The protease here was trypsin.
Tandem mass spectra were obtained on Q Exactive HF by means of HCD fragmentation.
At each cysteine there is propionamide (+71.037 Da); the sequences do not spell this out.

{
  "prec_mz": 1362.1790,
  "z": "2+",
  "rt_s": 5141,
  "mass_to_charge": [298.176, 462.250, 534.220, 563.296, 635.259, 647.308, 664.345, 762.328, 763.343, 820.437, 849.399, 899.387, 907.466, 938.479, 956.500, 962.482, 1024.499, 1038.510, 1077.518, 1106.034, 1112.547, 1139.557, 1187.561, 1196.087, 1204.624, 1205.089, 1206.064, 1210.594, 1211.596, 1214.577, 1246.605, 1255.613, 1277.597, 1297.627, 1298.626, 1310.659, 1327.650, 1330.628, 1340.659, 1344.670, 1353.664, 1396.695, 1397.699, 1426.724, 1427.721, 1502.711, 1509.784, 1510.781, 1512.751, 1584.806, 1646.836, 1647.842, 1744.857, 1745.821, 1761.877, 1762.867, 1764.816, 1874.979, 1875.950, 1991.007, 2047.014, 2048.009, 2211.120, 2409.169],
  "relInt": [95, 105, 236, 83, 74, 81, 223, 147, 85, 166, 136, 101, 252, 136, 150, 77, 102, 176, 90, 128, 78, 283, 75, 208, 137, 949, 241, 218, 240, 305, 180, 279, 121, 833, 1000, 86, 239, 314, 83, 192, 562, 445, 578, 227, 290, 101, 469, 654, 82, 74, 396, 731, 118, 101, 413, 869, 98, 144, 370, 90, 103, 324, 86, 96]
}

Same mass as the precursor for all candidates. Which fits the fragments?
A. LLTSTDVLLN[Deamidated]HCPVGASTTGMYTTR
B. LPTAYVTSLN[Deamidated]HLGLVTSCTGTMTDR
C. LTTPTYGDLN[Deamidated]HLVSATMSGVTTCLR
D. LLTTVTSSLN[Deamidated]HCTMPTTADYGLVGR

Best fit: C

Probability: 99%
Annotated peaks: 462.250: y3, 563.296: y4, 664.345: y5, 820.437: y7, 907.466: y8, 1038.510: y9, 1139.557: y10, 1210.594: y11, 1297.627: y12, 1396.695: y13, 1509.784: y14, 1646.836: y15, 1761.877: y16, 1874.979: y17, 2047.014: y19, 849.399: b8, 962.482: b9, 1077.518: b10, 1214.577: b11, 1327.650: b12, 1426.724: b13, 1584.806: b15, 1744.857: y16-NH3, 1196.087: y22-NH3²⁺, 1246.605: y23-NH3²⁺, 298.176: b3-H2O, 1353.664: parent-NH3²⁺, 534.220: internal-PTYGD, 647.308: internal-PTYGDL, 1211.596: y11 M+1, 1298.626: y12 M+1, 1397.699: y13 M+1, 1427.721: b13 M+1, 1510.781: y14 M+1, 1647.842: y15 M+1, 1762.867: y16 M+1